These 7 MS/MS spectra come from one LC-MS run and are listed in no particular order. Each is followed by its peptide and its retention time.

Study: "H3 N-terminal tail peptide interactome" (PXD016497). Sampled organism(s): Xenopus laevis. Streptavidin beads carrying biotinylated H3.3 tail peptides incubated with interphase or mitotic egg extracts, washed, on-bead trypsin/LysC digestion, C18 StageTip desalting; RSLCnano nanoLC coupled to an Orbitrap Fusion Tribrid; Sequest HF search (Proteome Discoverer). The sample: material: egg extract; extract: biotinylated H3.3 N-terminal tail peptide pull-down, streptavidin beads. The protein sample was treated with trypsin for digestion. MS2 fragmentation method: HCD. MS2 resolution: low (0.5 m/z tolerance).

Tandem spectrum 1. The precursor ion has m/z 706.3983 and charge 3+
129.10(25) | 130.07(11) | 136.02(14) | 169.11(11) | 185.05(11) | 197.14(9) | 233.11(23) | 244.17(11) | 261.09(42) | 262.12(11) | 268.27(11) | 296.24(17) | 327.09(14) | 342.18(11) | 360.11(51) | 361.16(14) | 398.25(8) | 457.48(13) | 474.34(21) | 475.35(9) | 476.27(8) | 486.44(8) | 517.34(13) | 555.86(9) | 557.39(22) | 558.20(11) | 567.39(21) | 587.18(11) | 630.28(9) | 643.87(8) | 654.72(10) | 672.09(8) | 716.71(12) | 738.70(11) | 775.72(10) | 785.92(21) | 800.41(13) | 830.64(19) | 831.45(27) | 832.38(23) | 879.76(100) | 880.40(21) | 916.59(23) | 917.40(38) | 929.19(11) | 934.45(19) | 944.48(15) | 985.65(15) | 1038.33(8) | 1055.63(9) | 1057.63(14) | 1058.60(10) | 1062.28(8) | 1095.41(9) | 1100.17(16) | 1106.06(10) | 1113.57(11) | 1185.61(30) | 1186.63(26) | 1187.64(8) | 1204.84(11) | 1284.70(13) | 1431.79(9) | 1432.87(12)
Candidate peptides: {"M(ox)LVPTQFVGAIIGKEGATIR": "99%"}
Annotation: 233.11 = a2 | 261.09 = b2 | 342.18 = b3-H2O | 360.11 = b3 | 361.16 = b3 isotope | 517.34 = y5 | 587.18 = b11 2+ | 643.87 = b12 2+ | 716.71 = y14 2+ | 831.45 = y8 | 879.76 = y17 2+ | 929.19 = y18 2+ | 944.48 = y9 | 985.65 = y19 2+ | 1057.63 = y10 | 1058.60 = y10 isotope | 1185.61 = y12 | 1186.63 = y12 isotope | 1284.70 = y13 | 1431.79 = y14
Recorded at 82.5 min

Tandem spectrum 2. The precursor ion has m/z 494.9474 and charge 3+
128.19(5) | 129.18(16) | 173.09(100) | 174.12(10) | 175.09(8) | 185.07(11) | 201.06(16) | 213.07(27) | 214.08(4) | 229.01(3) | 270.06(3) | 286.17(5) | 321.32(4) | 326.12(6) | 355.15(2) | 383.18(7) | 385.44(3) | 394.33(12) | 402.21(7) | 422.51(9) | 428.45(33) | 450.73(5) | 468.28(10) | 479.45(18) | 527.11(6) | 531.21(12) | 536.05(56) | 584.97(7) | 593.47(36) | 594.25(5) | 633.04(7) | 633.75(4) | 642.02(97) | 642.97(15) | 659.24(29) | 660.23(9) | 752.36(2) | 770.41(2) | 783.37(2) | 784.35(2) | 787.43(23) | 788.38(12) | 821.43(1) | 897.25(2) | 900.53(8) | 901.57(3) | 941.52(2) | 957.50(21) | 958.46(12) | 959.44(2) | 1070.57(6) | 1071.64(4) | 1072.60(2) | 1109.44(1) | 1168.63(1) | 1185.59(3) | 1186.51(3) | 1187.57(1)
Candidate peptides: {"SLPDLGLKQENIR": "99%"}
Annotation: 173.09 = a2 | 175.09 = y1 | 201.06 = b2 | 394.33 = y6 2+ | 402.21 = y3 | 422.51 = y11-H2O 3+ or y11-NH3 3+ | 428.45 = y11 3+ | 450.73 = y7 2+ | 479.45 = y8 2+ | 531.21 = y4 | 536.05 = y9 2+ | 593.47 = y10 2+ | 642.02 = y11 2+ | 659.24 = y5 | 660.23 = y5 isotope | 787.43 = y6 | 788.38 = y6 isotope | 900.53 = y7 | 901.57 = y7 isotope | 957.50 = y8 | 958.46 = y8 isotope | 1070.57 = y9 | 1071.64 = y9 isotope | 1185.59 = y10 | 1186.51 = y10 isotope
Recorded at 42.3 min

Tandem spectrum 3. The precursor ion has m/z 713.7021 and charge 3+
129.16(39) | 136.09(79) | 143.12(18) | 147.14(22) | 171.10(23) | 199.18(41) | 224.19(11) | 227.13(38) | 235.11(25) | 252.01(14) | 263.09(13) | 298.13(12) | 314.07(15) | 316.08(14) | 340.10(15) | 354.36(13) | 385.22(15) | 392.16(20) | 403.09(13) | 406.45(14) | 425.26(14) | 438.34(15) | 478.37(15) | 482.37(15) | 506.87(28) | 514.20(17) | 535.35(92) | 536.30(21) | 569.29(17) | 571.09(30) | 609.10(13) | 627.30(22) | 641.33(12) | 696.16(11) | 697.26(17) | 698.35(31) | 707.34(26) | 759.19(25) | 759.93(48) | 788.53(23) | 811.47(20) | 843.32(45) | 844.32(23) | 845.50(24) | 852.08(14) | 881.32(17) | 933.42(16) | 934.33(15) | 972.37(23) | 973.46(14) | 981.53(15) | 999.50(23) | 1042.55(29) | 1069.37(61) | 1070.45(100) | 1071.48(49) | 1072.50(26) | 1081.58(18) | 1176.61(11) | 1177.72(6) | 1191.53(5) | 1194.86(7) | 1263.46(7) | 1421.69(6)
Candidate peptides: {"ADLERILSTAPESELEHTK": "98%"}
Annotation: 147.14 = y1 | 314.07 = y5 2+ | 385.22 = y3 | 406.45 = b7 2+ | 514.20 = y4 | 535.35 = y9 2+ | 571.09 = y15 3+ or y10 2+ | 627.30 = y5 | 698.35 = b6 | 811.47 = b7 | 843.32 = y7 | 844.32 = y7 isotope | 881.32 = b8-NH3 | 972.37 = y8 | 973.46 = y8 isotope | 999.50 = b9 | 1069.37 = y9 | 1070.45 = b10 | 1071.48 = b10 isotope
Recorded at 54.9 min

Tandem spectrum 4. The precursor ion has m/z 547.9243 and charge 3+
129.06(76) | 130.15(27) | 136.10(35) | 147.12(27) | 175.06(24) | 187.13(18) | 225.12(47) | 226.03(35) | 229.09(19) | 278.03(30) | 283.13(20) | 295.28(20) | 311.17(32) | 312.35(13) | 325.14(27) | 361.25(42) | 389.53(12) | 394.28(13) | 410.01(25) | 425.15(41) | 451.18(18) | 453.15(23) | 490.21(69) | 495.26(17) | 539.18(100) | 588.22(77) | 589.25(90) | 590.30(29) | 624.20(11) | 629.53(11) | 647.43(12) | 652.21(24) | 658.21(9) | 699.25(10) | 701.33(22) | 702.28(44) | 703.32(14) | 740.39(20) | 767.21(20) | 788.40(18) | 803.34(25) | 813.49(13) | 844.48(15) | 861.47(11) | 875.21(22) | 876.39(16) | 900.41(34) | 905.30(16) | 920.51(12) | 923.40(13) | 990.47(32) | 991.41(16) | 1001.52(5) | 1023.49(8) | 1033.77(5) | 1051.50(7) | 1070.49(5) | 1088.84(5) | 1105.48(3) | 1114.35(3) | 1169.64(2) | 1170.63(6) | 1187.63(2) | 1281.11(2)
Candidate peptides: {"SHGQELDSSIYFMK": "99%"}
Annotation: 129.06 = y1-H2O | 136.10 = imm Y | 147.12 = y1 | 225.12 = b2 | 278.03 = y2 | 410.01 = b4 | 425.15 = y3 | 539.18 = b5 | 588.22 = y4 | 652.21 = b6 | 701.33 = y5 | 767.21 = b7 | 788.40 = y6 | 990.47 = y8 | 991.41 = y8 isotope
Recorded at 44.7 min

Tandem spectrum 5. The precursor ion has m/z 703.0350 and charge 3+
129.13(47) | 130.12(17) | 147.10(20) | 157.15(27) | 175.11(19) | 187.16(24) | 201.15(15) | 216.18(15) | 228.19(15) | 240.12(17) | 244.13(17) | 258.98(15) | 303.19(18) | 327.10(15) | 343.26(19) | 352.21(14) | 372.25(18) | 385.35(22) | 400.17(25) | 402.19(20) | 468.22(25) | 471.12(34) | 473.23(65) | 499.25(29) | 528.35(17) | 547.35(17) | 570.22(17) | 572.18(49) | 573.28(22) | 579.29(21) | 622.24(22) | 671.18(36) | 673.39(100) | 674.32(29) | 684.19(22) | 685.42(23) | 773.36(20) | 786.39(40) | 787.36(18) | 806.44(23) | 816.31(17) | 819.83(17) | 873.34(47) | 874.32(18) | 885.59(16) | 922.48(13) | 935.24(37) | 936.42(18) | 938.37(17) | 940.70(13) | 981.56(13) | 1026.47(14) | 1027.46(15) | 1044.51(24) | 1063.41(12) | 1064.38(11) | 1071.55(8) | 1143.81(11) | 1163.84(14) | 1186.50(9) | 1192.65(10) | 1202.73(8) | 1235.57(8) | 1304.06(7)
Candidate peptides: {"AIEHQLNEQGNSLTVANLR": "99%"}
Annotation: 157.15 = a2 or y1-H2O | 175.11 = y1 | 402.19 = y3 | 468.22 = b8 2+ | 473.23 = y4 | 572.18 = y5 | 573.28 = y5 isotope | 579.29 = b5 | 673.39 = y6 | 786.39 = y7 | 787.36 = y7 isotope | 806.44 = b7 | 873.34 = y8 | 874.32 = y8 isotope | 935.24 = b8 | 936.42 = b8 isotope | 1044.51 = y10 | 1063.41 = b9 | 1064.38 = b9 isotope
Recorded at 39.1 min

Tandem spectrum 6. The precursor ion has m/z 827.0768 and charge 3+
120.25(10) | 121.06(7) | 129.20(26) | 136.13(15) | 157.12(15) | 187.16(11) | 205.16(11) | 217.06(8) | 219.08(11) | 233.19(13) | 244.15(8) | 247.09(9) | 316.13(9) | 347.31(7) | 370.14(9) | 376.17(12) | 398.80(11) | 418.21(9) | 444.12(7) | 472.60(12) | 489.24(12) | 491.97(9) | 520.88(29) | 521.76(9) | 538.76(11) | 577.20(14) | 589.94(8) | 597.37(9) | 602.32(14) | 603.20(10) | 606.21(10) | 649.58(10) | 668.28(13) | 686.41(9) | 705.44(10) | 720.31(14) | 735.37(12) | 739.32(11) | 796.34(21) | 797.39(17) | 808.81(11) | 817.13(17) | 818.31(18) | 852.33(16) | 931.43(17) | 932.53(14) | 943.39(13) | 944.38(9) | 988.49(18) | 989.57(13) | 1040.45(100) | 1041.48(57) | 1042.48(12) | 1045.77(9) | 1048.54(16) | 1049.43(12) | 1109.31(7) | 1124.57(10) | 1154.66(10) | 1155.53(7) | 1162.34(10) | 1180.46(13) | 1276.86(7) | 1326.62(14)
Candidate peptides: {"TMTQKDVEDMFLPFGHIINSR": "99%"}
Annotation: 157.12 = y1-H2O | 205.16 = a2 | 233.19 = b2 | 244.15 = y2-H2O | 316.13 = b3-H2O | 370.14 = y6 2+ | 376.17 = y3 | 398.80 = y7 2+ | 444.12 = b4-H2O | 489.24 = y4 | 520.88 = y9 2+ | 577.20 = y10 2+ | 602.32 = y5 | 705.44 = b6 | 720.31 = b12 2+ | 739.32 = y6 | 796.34 = y7 | 943.39 = y8 | 944.38 = y8 isotope | 1040.45 = y9 | 1041.48 = y9 isotope | 1048.54 = b9 | 1049.43 = b9 isotope | 1109.31 = b19 2+ | 1326.62 = b11
Recorded at 84.6 min

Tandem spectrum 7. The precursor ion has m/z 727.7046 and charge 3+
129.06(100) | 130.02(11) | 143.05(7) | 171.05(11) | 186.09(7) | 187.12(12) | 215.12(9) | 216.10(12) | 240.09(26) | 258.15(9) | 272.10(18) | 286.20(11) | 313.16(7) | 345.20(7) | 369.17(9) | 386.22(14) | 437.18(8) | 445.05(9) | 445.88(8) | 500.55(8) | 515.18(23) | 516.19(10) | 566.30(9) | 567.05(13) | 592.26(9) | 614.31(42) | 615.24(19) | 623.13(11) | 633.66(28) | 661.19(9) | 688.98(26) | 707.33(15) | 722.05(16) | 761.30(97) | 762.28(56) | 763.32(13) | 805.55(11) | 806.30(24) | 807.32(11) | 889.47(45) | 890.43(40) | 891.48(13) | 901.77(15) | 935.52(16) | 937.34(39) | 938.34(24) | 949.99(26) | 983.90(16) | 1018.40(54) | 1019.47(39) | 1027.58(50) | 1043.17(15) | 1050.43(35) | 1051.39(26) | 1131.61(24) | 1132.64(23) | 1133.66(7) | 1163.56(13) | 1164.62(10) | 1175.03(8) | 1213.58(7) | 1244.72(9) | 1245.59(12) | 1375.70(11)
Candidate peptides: {"KSFNDDVMLIEKFVENPR": "99%"}
Annotation: 216.10 = b2 | 258.15 = y4 2+ | 272.10 = y2 | 345.20 = b3-H2O | 369.17 = y3-NH3 | 386.22 = y3 | 515.18 = y4 | 516.19 = y4 isotope | 566.30 = y9 2+ | 592.26 = b5 | 614.31 = y5 | 615.24 = y5 isotope | 623.13 = y10 2+ | 707.33 = b6 | 761.30 = y6 | 762.28 = y6 isotope | 806.30 = b7 | 807.32 = b7 isotope | 889.47 = y7 | 937.34 = b8 | 938.34 = b8 isotope | 983.90 = y16 2+ | 1018.40 = y8 | 1019.47 = y8 isotope | 1050.43 = b9 | 1051.39 = b9 isotope | 1131.61 = y9 | 1163.56 = b10 | 1164.62 = b10 isotope | 1244.72 = y10 | 1375.70 = y11
Recorded at 78.0 min